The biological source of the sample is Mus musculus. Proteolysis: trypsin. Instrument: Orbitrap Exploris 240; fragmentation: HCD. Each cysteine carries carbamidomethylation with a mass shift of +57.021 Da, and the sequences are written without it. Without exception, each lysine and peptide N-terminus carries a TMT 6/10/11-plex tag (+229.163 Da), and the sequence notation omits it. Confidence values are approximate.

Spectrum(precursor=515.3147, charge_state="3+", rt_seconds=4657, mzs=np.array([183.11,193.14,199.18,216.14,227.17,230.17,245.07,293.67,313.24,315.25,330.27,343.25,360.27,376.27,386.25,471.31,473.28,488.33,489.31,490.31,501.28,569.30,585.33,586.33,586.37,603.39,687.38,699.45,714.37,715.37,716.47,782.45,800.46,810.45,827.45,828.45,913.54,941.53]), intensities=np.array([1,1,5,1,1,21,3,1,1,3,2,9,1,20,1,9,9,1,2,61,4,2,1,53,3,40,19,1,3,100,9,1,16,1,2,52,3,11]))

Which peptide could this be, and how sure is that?
LQDELLLNK
Match probability: 0.99

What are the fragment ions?
376.27 y1, 490.31 y2, 603.39 y3, 716.47 y4, 343.25 b1, 471.31 b2, 586.33 b3, 715.37 b4, 828.45 b5, 941.53 b6, 473.28 y2-NH3, 586.37 y3-NH3, 699.45 y4-NH3, 569.30 b3-NH3, 810.45 b5-H2O, 315.25 a1, 687.38 a4, 800.46 a5, 913.54 a6, 199.18 internal LL-CO, 227.17 internal LL, 245.07 internal DE, 230.17 cleaved tag

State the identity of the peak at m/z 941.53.
Peak m/z 941.53 -> b6: the first 6 residues (LQDELL), charge 1+.

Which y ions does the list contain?
y1, y2, y3 and y4.

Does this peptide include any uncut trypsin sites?
Count: 0.

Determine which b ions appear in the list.
b1, b2, b3, b4, b5 and b6.